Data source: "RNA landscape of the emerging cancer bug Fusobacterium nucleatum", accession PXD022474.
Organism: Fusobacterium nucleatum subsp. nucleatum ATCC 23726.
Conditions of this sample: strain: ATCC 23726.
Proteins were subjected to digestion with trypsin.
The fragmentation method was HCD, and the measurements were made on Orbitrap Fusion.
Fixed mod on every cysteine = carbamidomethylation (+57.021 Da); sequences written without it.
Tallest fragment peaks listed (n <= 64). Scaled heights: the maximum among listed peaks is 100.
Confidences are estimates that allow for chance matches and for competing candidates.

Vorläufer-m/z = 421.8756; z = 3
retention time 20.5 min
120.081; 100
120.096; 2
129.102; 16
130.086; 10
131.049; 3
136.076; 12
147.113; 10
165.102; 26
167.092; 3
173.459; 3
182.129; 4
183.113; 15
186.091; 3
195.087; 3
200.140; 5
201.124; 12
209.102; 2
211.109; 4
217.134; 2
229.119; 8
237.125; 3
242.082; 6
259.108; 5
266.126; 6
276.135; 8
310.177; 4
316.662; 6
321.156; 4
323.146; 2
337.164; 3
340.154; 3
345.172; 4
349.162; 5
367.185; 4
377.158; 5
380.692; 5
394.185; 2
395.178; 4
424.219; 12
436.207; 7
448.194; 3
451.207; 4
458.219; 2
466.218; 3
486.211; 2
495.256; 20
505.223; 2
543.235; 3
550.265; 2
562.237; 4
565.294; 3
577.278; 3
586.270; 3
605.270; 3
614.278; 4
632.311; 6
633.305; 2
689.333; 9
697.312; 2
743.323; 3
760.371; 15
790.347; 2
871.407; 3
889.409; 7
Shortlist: {"FQVEAGHAGGYK": "99%"}
PTMs: none
Elemental formula: C57H82N16O17
Error: +0.5 ppm
Bond coverage: 9 of 11
Species: Fusobacterium nucleatum
Neutral mass: 1262.605 Da
Order not shown by the fragments: F1-Q2
Interpreted peaks: 120.081 is imm F; 129.102 is y1-H2O; 130.086 is y1-NH3; 136.076 is imm Y; 147.113 is y1; 167.092 is GH-CO internal; 195.087 is GH internal; 201.124 is VE-CO internal; 209.102 is HA internal; 211.109 is VE-H2O internal; 229.119 is VE internal; 259.108 is b2-NH3; 266.126 is AGH internal; 276.135 is b2; 310.177 is y2; 316.662 is y6++; 323.146 is GHAG internal; 337.164 is AGHA internal; 345.172 is y7++; 380.692 is y8++; 424.219 is y4; 436.207 is y9-H2O++; 495.256 is y5; 550.265 is y11-NH3++; 632.311 is b6; 689.333 is y7; 760.371 is y8; 871.407 is y9-H2O; 889.409 is y9